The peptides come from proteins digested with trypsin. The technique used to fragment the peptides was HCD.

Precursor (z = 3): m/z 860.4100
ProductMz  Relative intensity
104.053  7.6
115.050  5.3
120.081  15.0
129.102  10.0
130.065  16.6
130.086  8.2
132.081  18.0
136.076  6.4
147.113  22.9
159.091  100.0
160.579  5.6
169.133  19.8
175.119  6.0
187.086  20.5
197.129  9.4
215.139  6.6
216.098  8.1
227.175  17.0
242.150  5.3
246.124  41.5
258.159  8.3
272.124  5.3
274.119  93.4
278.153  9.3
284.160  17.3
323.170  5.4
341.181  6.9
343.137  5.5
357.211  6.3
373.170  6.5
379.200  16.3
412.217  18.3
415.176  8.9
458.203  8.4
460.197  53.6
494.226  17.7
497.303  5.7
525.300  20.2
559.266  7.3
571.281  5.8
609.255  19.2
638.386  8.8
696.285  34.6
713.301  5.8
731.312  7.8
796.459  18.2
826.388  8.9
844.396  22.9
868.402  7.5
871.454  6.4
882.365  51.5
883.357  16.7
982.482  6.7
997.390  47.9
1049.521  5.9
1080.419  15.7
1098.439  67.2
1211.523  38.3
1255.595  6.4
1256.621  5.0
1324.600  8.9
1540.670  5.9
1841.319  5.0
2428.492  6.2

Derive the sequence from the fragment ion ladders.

The uncharged mass of the precursor at m/z 860.4100 (3+) is 2578.208 Da.

y ladder, read from the C-terminal end, beginning with water plus a proton (19.018):
y1 147.113: +128.095 = K
y2 278.153: +131.040 = M
y3 379.200: +101.047 = T
y4 494.226: +115.026 = D
y5 609.255: +115.029 = D
y6 696.285: +87.030 = S
y7 882.365: +186.080 = W
y8 997.390: +115.025 = D
y9 1098.439: +101.049 = T
y10 1211.523: +113.084 = L/I
y11 1324.600: +113.077 = L/I
Final y -> MH+: 1254.62 = a gap, left open

b ions: N-terminus first, starting mass one proton (1.007):
b2 274.119: +273.112 = possibly C(+57.02) + L/I, or S + W (order not shown)
b3 460.197: +186.078 = W
b4 559.266: +99.069 = V
b6 731.312: +172.046 = possibly D + G (order not shown)
b7 844.396: +113.084 = L/I

Across the two ladders, b 844.396 to the complement of y 1324.600: 411.23 = a gap, left open

Together the steps give (273.112 Da)WV(172.046 Da)L(411.23 Da)LLTDWSDDTMK, with each open stretch written as its mass. L is written for L/I.

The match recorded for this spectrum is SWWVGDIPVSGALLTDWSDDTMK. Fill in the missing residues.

273.112 Da is SW, whose residues add up to 273.111.
172.046 Da is GD, whose residues add up to 172.048.
411.23 Da is PVSGA, whose residues add up to 411.212.
Whole peptide: calculated 2578.205 Da, measured 2578.208.

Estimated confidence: 0.99
Ion assignments: 104.053: imm M; 129.102: y1-18; 130.086: y1-17; 147.113: y1; 159.091: imm W; 169.133: PV-28 internal; 197.129: PV internal; 215.139: LT internal; 216.098: SGA internal; 227.175: LL internal; 242.150: GAL internal; 246.124: a2; 272.124: VGD internal; 274.119: b2; 278.153: y2; 284.160: PVS internal; 341.181: PVSG internal; 379.200: y3; 412.217: PVSGA internal; 458.203: WVGD internal; 460.197: b3; 494.226: y4; 525.300: PVSGAL internal; 559.266: b4; 609.255: y5; 696.285: y6; 713.301: b6-18; 731.312: b6; 826.388: b7-18; 844.396: b7; 882.365: y7; 997.390: y8; 1080.419: y9-18; 1098.439: y9; 1211.523: y10; 1324.600: y11